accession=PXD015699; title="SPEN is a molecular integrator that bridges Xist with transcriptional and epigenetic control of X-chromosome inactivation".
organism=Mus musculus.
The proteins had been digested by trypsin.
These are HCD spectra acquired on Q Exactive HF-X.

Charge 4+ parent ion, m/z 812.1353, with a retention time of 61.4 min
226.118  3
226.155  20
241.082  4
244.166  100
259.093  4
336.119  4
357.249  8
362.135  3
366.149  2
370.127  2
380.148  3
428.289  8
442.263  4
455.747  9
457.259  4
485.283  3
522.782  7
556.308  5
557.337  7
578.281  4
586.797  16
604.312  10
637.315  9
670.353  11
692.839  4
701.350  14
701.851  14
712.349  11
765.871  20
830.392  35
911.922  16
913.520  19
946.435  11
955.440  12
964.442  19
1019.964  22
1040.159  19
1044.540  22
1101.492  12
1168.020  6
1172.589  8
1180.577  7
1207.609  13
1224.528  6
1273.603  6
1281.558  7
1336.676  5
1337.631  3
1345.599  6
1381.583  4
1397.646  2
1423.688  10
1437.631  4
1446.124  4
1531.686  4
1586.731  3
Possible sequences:
- KGPLGRWDFDTQEEYSEYMNNKEALPK	99%
Mods: none | Theoretical neutral mass: 3244.5135 Da | Protein match: Protein Red (Ik, Q9Z1M8) | Residues: 475-501 | Measured neutral mass: 3244.512 Da | Order not shown by the fragments: K1-D8, F9-D10, N20-K22, P26-K27
Fragment annotation: y2-H2O at 226.155, int EE-H2O at 241.082, y2 at 244.166, int EE at 259.093, y3 at 357.249, int EYS-H2O at 362.135, int EYS at 380.148, y4 at 428.289, int KEAL at 442.263, b8++ at 455.747, y8++ at 457.259, y9++ at 522.782, y5 at 557.337, b10-NH3++ at 578.281, b10++ at 586.797, y10++ at 604.312, b11++ at 637.315, b12-NH3++ at 692.839, b12++ at 701.350, b12++ 13C at 701.851, y12++ at 712.349, b13++ at 765.871, b14++ at 830.392, b15++ at 911.922, y8 at 913.520, b16-H2O++ at 946.435, b16++ at 955.440, b17++ at 1019.964, y9 at 1044.540, b18++ at 1101.492, b10 at 1172.589, y10 at 1207.609, y12 at 1423.688